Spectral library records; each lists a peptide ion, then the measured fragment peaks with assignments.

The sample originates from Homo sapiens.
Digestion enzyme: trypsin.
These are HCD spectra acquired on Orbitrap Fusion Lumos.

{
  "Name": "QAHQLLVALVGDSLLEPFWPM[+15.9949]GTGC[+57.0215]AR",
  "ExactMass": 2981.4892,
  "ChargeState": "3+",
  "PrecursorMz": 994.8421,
  "productMz": [120.081, 159.092, 178.284, 187.676, 201.123, 215.139, 217.133, 221.761, 242.500, 243.134, 245.128, 403.215, 417.752, 431.210, 431.250, 433.186, 463.207, 487.791, 526.226, 537.325, 578.304, 621.278, 638.349, 648.286, 648.787, 657.862, 666.865, 691.388, 768.309, 772.446, 790.456, 801.366, 845.471, 861.493, 865.364, 873.946, 898.544, 904.164, 974.578, 990.539, 1051.447, 1052.444, 1073.644, 1088.901, 1198.523, 1231.566, 1294.677, 1295.563, 1296.567, 1296.721, 1302.637, 1315.716, 1348.086, 1360.598, 1361.603, 1424.608, 1425.606, 1428.789, 1473.703, 1474.696, 1537.697, 1538.705, 1687.925, 1688.937],
  "h": [88, 124, 544, 56, 59, 57, 115, 57, 57, 82, 203, 57, 69, 103, 171, 148, 90, 222, 119, 121, 103, 144, 81, 159, 239, 218, 144, 150, 70, 64, 279, 457, 72, 437, 908, 64, 63, 56, 404, 83, 98, 117, 228, 64, 64, 576, 60, 919, 999, 81, 65, 94, 58, 126, 155, 195, 311, 103, 58, 87, 111, 125, 95, 114],
  "ion": ["imm. F", "imm. W", "", "", "internal SL", "internal LE-CO", "internal PF-CO", "", "", "internal LE", "internal PF", "", "", "internal PFW", "b8++", "y8++", "y4+", "b9++", "y9++", "b10++", "b5+", "y6+", "", "y11++", "y11++ isotope", "b13-H2O++", "b13++", "b6+", "y7+", "b7-H2O+", "b7+", "y8-CH4SO+", "", "b8+", "y8+", "", "", "", "b9+", "", "y9+", "y9+ isotope", "b10+", "", "y10+", "y11-CH4SO+", "", "y11+", "y11+ isotope", "", "", "", "", "", "", "y12+", "y12+ isotope", "b14-NH3+", "", "", "y13+", "y13+ isotope", "b16+", "b16+ isotope"]
}
Probability correct: 99%